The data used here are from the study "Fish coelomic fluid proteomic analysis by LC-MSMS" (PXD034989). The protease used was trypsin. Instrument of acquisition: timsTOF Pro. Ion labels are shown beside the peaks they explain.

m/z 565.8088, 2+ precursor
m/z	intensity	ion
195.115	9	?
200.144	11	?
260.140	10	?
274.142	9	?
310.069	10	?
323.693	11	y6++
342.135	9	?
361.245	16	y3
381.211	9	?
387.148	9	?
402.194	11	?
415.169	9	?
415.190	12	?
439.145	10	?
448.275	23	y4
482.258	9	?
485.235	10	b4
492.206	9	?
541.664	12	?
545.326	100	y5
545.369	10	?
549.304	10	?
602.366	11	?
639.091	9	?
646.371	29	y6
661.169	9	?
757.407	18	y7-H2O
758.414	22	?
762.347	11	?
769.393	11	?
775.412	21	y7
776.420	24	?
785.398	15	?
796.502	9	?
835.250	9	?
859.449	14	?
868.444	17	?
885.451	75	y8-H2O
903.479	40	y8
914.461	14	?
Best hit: NIQETPSLTK (prob. 99%)
Formula: C48H83N13O18
Theoretical neutral mass: 1129.5979 Da
Share of listed intensity explained: 50%
Cleavages seen: 6 of 9
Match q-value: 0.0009
From protein: Uncharacterized protein (GSONMT00051942001, A0A060ZAQ8)
Position in protein: 321-330
Observed mass: 1129.603 Da